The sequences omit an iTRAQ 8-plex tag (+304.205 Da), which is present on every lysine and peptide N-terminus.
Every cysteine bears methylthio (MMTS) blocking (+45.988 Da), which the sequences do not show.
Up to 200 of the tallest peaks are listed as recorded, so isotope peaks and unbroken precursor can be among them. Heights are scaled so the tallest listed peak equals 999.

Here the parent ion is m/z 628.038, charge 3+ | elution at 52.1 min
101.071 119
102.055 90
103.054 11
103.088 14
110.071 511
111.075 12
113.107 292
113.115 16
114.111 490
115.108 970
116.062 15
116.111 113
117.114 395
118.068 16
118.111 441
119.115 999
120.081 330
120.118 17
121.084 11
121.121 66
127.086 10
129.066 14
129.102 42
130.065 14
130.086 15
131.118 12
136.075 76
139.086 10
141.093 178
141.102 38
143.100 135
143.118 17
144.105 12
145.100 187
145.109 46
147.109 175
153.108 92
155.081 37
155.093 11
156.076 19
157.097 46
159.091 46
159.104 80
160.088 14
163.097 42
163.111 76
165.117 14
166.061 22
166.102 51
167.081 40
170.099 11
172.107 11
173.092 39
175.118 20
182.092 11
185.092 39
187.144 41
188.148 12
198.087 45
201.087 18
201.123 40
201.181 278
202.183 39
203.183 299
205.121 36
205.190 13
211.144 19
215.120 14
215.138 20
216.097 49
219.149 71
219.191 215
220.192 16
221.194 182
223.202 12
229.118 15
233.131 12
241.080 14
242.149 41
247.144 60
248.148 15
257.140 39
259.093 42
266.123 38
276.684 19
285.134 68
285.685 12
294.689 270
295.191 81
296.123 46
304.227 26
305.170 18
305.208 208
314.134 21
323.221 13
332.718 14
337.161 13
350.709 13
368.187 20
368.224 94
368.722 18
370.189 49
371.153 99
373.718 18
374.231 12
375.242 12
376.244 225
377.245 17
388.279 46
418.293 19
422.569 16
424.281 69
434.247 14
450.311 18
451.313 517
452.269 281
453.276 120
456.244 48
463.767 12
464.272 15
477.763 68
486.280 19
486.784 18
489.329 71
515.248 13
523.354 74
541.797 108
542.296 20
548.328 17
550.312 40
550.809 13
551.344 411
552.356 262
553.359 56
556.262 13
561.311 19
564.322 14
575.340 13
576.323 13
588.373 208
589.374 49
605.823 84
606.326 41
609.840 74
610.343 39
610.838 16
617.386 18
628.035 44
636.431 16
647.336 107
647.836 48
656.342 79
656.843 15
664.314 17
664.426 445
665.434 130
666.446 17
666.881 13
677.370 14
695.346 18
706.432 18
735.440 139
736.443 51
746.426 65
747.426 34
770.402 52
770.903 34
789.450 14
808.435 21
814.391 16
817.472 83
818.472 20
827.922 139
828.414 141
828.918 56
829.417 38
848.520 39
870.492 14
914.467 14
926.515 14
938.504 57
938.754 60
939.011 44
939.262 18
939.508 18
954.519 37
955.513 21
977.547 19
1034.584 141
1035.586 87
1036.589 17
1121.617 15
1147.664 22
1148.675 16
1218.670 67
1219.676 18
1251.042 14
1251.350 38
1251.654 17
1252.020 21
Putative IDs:
  FVLPSEGIFHK | 99%
Modified residues: only the fixed ones
Elemental formula: C76[13C]14H140N20[15N]2O21
Matched intensity: 54%
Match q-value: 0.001
Residues whose order the peaks leave open: none
Fragment annotation: imm. E = 102.06 | imm. H = 110.07 | imm. H M+1 = 111.08 | reporter ion = 113.11 | reporter ion = 113.12 | reporter ion = 114.11 | reporter ion = 115.11 | reporter ion = 116.11 | reporter ion = 117.11 | reporter ion = 118.11 | reporter ion = 119.12 | reporter ion = 120.12 | reporter ion = 121.12 | y2++ = 294.69 | y2++ M+1 = 295.19 | int PSE-H2O = 296.12 | cleaved tag = 305.21 | int PSE = 314.13 | y3++ = 368.22 | y3++ M+1 = 368.72 | int PSEG = 371.15 | a1 = 424.28 | y1 = 451.31 | b1 = 452.27 | b1 M+1 = 453.28 | a2 = 523.35 | b2 = 551.34 | y7++ = 561.31 | y2 = 588.37 | y2 M+1 = 589.37 | y8++ = 609.84 | y8++ M+1 = 610.34 | precursor+++ = 628.04 | a3 = 636.43 | b3 = 664.43 | b3 M+1 = 665.43 | y3 = 735.44 | y3 M+1 = 736.44 | b5 = 848.52 | b6 = 977.55 | b7 = 1034.58 | b7 M+1 = 1035.59 | b7 M+2 = 1036.59 | y7 = 1121.62 | b8 = 1147.66 | b8 M+1 = 1148.68 | y8 = 1218.67 | y8 M+1 = 1219.68

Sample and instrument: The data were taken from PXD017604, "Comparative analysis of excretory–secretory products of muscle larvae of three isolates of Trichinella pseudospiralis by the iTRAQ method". Species: Trichinella pseudospiralis. Conditions of this sample: material: excretory-secretory products of muscle larvae; time: muscle larva stage; isolates mixed: USA, Australia, Russia (2 channels each). Proteolytic enzyme: trypsin. Instrument = Q Exactive.